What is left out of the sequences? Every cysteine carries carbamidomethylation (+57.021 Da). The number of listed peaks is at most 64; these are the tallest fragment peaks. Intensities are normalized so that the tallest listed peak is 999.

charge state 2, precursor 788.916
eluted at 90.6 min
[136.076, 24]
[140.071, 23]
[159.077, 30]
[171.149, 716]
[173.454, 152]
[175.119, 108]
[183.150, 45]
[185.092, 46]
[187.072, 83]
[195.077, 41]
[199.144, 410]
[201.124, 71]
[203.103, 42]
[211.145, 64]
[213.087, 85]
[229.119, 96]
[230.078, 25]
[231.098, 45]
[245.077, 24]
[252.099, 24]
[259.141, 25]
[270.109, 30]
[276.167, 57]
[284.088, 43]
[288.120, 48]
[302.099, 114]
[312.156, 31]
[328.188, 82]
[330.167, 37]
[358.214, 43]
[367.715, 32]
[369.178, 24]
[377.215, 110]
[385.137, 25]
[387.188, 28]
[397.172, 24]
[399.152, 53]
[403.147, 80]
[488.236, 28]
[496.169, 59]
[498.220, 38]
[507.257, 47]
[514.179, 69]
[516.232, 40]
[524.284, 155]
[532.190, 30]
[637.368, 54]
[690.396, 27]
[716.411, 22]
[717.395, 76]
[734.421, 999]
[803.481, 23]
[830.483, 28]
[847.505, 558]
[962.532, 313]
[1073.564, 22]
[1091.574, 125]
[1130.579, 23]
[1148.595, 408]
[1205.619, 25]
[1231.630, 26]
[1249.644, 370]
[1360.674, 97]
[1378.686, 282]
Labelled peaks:
175.119,y1
276.167,y2
377.215,y3
524.284,y4
637.368,y5
734.421,y6
847.505,y7
962.532,y8
1091.574,y9
1148.595,y10
1249.644,y11
1378.686,y12
199.144,b2
328.188,b3
259.141,y2-NH3
507.257,y4-NH3
716.411,y6-H2O
717.395,y6-NH3
830.483,y7-NH3
1073.564,y9-H2O
1130.579,y10-H2O
1231.630,y11-H2O
1360.674,y12-H2O
171.149,a2
159.077,internal-TG
183.150,internal-LP-CO
185.092,internal-TT-H2O
187.072,internal-GE
201.124,internal-VE-CO
203.103,internal-TT
211.145,internal-LP
213.087,internal-ET-H2O
229.119,internal-VE
231.098,internal-ET
245.077,internal-ED
270.109,internal-ETG-H2O
284.088,internal-GED-H2O
288.120,internal-ETG
302.099,internal-GED
312.156,internal-VET-H2O
330.167,internal-VET
358.214,internal-PIF
387.188,internal-VETG
403.147,internal-TGED
Best candidate: VVETGEDLPIFTTR
Estimated probability: 99%
Could also be: -
Modified residues: none
Elemental formula: C70H113N17O24
Theoretical neutral mass: 1575.8144 Da
Share of listed intensity explained: 89%
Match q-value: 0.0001
Protein match: Leucine--tRNA ligase (leuS, Q8RIQ3)
Species: Fusobacterium nucleatum
Neutral mass: 1575.817 Da

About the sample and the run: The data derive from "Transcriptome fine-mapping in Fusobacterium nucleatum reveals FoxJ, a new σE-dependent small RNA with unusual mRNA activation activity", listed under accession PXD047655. Taxon: Fusobacterium nucleatum subsp. nucleatum ATCC 23726. Conditions of this sample: strain: ATCC 23726; material: cells; genome: NZ_CP028109.1. Protease used: trypsin. Instrument = Orbitrap Fusion; fragmentation = HCD.